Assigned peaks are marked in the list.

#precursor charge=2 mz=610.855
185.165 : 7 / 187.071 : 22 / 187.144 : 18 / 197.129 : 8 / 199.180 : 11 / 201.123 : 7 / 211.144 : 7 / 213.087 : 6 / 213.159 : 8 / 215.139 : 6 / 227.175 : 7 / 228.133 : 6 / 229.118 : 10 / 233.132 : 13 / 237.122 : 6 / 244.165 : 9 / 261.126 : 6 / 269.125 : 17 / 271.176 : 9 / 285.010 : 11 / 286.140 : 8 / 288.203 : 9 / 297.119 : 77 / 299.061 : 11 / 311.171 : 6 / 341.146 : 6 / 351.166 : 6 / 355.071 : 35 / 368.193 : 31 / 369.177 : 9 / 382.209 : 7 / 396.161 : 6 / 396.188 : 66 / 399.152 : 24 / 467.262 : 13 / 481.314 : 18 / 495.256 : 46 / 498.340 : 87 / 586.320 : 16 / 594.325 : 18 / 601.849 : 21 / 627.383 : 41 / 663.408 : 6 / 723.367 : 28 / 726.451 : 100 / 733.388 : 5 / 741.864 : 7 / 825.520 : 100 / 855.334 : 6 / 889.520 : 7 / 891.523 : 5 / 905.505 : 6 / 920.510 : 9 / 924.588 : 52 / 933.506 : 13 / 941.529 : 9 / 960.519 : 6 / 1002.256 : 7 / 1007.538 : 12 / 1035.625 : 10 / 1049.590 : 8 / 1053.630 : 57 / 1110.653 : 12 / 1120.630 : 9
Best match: no confident match

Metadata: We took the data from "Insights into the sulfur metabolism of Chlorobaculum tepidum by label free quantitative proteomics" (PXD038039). The material is from Chlorobaculum tepidum TLS. Sample conditions: material: whole cell lysate; time: 20 hours post incubation. Digestion of the proteins employed trypsin. How were the ions fragmented? By HCD.